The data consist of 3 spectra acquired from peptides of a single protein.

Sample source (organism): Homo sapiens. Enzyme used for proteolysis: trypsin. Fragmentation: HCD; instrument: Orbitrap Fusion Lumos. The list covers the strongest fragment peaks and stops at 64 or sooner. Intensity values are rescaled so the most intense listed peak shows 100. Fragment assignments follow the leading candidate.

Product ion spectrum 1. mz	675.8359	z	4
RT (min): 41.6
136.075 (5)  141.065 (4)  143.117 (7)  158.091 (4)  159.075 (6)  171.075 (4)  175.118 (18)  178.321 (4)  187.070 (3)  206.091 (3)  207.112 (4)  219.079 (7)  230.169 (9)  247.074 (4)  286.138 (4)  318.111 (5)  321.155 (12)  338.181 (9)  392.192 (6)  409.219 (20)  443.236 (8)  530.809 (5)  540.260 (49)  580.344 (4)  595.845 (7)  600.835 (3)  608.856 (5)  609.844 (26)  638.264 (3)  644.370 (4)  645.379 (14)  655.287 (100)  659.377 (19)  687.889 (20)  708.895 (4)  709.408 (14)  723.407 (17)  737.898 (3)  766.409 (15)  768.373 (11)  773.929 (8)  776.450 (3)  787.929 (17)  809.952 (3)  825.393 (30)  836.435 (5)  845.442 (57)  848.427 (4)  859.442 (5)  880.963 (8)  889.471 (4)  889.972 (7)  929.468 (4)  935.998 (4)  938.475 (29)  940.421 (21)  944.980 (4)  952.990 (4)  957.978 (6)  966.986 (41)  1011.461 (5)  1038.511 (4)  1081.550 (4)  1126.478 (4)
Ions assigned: {"175.12": "y1", "338.18": "y2", "409.22": "y3", "540.26": "y4", "655.29": "y5", "768.37": "y6", "825.39": "y7", "940.42": "y8", "1011.46": "y9", "1126.48": "y10", "159.08": "b2", "443.24": "b5", "609.84": "b10++", "659.38": "b11++", "687.89": "b12++", "723.41": "b13++", "787.93": "b14++", "845.44": "b15++", "880.96": "b16++", "938.48": "b17++", "966.99": "b18++", "158.09": "y1-NH3", "321.16": "y2-NH3", "392.19": "y3-NH3", "638.26": "y5-NH3", "141.07": "b2-H2O", "600.84": "b10-H2O++", "836.44": "b15-H2O++", "929.47": "b17-H2O++", "957.98": "b18-H2O++", "187.07": "int. DA", "219.08": "int. DM-CO", "247.07": "int. DM", "286.14": "int. DGI", "318.11": "int. DMA", "776.45": "int. PYTGK[+229.1629]", "136.08": "imm. Y", "230.17": "cleaved tag"}
Possible sequences:
#1 GTGARPYTGK[+229.1629]VGAEDADGIDMAYR (99%)

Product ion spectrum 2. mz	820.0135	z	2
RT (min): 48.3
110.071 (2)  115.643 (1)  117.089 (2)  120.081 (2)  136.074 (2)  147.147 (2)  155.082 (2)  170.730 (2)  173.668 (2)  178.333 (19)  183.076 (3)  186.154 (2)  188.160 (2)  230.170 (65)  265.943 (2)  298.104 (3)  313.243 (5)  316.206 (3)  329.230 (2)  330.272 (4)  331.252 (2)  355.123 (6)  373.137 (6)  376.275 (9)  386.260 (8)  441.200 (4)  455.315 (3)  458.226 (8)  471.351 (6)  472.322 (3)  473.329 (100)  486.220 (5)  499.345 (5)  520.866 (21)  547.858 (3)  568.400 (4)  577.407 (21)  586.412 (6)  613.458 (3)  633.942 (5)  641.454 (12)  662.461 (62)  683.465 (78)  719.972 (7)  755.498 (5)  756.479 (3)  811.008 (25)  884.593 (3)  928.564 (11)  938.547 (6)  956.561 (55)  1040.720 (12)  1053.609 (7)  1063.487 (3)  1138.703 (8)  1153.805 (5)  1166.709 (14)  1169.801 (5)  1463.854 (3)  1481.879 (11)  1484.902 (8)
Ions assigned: {"376.28": "y1", "473.33": "y2", "586.41": "y3", "683.47": "y4", "1040.72": "y5", "520.87": "y5++", "1153.81": "y6", "577.41": "y6++", "633.94": "y7++", "662.46": "y8++", "719.97": "y9++", "755.50": "y10++", "373.14": "b4", "486.22": "b5", "956.56": "b7", "1053.61": "b8", "1166.71": "b9", "455.32": "y2-H2O", "568.40": "y3-H2O", "183.08": "b2-H2O", "298.10": "b3-H2O", "355.12": "b4-H2O", "938.55": "b7-H2O", "458.23": "a5", "928.56": "a7", "1138.70": "a9", "811.01": "p-H2O++", "471.35": "int. LK[+229.1629]", "641.45": "int. GILK[+229.1629]", "230.17": "cleaved tag"}
Possible sequences:
#1 EADGILK[+229.1629]PLPK[+229.1629] (99%)

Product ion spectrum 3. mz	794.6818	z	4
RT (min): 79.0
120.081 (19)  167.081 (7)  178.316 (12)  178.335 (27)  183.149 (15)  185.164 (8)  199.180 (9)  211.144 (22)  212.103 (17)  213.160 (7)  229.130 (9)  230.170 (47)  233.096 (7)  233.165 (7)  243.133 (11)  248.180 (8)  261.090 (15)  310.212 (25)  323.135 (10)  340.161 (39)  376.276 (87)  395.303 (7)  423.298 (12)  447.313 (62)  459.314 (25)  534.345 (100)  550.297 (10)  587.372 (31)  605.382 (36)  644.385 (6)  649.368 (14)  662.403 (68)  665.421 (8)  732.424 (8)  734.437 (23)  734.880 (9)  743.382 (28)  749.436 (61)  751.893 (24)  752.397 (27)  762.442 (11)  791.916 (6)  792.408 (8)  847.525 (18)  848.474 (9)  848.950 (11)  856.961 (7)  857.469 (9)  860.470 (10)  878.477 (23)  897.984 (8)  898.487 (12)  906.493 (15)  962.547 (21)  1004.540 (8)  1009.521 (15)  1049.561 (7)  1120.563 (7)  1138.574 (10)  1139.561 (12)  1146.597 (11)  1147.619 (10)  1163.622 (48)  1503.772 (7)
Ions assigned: {"376.28": "y1", "447.31": "y2", "534.35": "y3", "605.38": "y4", "662.40": "y5", "749.44": "y6", "878.48": "y7", "1009.52": "y8", "459.31": "b2", "587.37": "b3", "734.44": "b4", "847.53": "b5", "962.55": "b6", "1163.62": "b8", "751.89": "b11++", "856.96": "b13++", "906.49": "b14++", "860.47": "y7-H2O", "1146.60": "b8-NH3", "743.38": "b11-NH3++", "897.98": "b14-NH3++", "183.15": "int. PL-CO", "185.16": "int. LV-CO", "211.14": "int. PL", "212.10": "int. NP", "213.16": "int. LV", "233.10": "int. EM-CO", "243.13": "int. LE", "261.09": "int. EM", "310.21": "int. PLV", "340.16": "int. PNQ", "423.30": "int. PLVI", "550.30": "int. PNQPL", "649.37": "int. PNQPLV", "665.42": "int. PLVILE", "120.08": "imm. F", "230.17": "cleaved tag", "752.40": "b11++ isotope", "857.47": "b13++ isotope", "898.49": "b14-NH3++ isotope"}
Possible sequences:
#1 TK[+229.1629]QFIDSNPNQPLVILEMESGASAK[+229.1629] (99%)

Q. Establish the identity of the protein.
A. Alanine--tRNA ligase, cytoplasmic (AARS1, P49588).

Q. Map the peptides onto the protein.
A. EADGILKPLPK (225-235), GTGARPYTGKVGAEDADGIDMAYR (273-296), TKQFIDSNPNQPLVILEMESGASAK (845-869).

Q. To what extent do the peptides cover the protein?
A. 6% of the sequence (60 out of 968 residues).